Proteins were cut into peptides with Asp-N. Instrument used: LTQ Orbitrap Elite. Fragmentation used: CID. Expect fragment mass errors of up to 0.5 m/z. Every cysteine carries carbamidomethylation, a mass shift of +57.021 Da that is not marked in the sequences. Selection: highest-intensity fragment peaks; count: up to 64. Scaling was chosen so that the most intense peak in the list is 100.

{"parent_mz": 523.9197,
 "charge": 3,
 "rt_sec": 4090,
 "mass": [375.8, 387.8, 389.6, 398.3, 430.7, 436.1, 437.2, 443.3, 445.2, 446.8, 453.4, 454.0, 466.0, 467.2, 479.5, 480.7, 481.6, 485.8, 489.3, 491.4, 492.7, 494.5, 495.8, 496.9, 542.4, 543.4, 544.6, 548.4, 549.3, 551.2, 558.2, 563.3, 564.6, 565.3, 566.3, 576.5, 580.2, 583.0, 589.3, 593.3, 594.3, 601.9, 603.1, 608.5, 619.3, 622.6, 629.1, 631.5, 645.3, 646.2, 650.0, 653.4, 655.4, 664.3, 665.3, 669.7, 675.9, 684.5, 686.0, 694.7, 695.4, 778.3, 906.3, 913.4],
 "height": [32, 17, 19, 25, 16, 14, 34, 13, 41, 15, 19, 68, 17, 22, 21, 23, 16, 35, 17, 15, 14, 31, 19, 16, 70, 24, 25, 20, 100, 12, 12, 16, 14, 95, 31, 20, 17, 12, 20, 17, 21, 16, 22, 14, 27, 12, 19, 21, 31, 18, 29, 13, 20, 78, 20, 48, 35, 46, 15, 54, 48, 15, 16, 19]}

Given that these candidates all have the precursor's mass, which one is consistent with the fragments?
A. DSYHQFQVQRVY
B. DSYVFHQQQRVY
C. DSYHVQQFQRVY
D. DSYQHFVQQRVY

The answer is A, DSYHQFQVQRVY. Looking at matched b and y ions, we get 12 for A, 7 for B, 7 for C and 10 for D.

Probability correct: 99%
Fragment matches: 565.3 -> y4 | 664.3 -> y5 | 454.0 -> b7++ | 694.7 -> b11++ | 684.5 -> y10++ | 485.8 -> y11+++ | 437.2 -> y3 | 566.3 -> y4 isotope | 645.3 -> b10++ | 603.1 -> y9++ or a5 | 665.3 -> y5 isotope | 389.6 -> b6++ | 906.3 -> b7 | 778.3 -> b6